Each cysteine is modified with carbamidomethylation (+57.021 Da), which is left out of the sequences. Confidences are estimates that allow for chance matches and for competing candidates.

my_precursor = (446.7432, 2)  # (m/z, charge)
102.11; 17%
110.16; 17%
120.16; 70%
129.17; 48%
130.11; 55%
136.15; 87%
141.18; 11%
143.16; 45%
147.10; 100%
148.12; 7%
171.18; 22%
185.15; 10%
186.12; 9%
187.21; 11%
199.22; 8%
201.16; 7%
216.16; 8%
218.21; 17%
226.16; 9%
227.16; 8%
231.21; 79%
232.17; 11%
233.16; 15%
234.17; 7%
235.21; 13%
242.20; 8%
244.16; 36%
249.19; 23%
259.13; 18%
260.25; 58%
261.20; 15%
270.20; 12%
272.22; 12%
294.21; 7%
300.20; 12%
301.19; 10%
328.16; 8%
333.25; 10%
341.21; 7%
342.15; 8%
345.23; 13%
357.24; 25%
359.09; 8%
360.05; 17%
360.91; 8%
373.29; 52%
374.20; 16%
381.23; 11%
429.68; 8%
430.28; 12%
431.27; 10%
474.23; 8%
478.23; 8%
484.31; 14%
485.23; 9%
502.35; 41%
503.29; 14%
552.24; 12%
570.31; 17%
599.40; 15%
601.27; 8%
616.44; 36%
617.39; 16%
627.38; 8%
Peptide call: EFNEIIK
How sure: 0.99
Chemical formula: C41H65N9O13
Precursor error: +1.9 ppm
Cleavages seen: 5 of 6
Organism: Nitrosopumilus maritimus
Measured neutral mass: 891.472 Da
Interpreted peaks:
- 147.10: y1
- 260.25: y2
- 373.29: y3
- 502.35: y4
- 616.44: y5
- 129.17: y1-H2O
- 130.11: y1-NH3
- 242.20: y2-H2O
- 484.31: y4-H2O
- 599.40: y5-NH3
- 259.13: b2-H2O
- 102.11: a1
- 249.19: a2
- 120.16: imm. F
- 503.29: y4 isotope
- 617.39: y5 isotope

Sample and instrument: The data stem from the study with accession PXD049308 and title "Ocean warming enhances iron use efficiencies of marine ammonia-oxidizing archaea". The biological material was derived from Nitrosopumilus maritimus SCM1. The protease used was trypsin. MS used: Orbitrap Fusion. MS2 resolution: low (0.5 m/z tolerance).